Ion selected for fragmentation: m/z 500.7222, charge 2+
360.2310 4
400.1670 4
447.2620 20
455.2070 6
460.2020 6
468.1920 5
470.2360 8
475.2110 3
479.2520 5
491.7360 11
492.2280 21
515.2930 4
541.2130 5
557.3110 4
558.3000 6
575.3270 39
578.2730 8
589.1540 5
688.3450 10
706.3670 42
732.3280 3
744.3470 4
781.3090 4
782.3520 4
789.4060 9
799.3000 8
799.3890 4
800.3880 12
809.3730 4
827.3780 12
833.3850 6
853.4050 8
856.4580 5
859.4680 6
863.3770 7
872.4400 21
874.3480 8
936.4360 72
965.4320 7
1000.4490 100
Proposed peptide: M[Oxidation]M[Oxidation]MQSGRK
Confidence in the match: 98%
Other candidates: n/a
Elemental formula: C37H69N13O13S3
Calculated monoisotopic mass: 999.4300 Da
Matched intensity: 27%
Bond coverage: 5 of 7
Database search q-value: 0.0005
Peaks accounted for:
360.2310 4 y3
400.1670 4 n/a
447.2620 20 y4
455.2070 6 n/a
460.2020 6 n/a
468.1920 5 n/a
470.2360 8 n/a
475.2110 3 n/a
479.2520 5 n/a
491.7360 11 n/a
492.2280 21 n/a
515.2930 4 n/a
541.2130 5 n/a
557.3110 4 y5-H2O
558.3000 6 y5-NH3
575.3270 39 y5
578.2730 8 n/a
589.1540 5 n/a
688.3450 10 y6-H2O
706.3670 42 y6
732.3280 3 n/a
744.3470 4 n/a
781.3090 4 n/a
782.3520 4 n/a
789.4060 9 y7-CH4SO
799.3000 8 n/a
799.3890 4 n/a
800.3880 12 n/a
809.3730 4 n/a
827.3780 12 n/a
833.3850 6 n/a
853.4050 8 y7
856.4580 5 n/a
859.4680 6 n/a
863.3770 7 n/a
872.4400 21 n/a
874.3480 8 n/a
936.4360 72 n/a
965.4320 7 n/a
1000.4490 100 n/a

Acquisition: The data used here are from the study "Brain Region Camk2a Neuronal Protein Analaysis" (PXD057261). The specimen is from Mus musculus. Experimental condition: extract: BONCAT-labelled protein enrichment (DBCO beads). Digestion protease: trypsin. The experiment used timsTOF Pro as its mass spectrometer.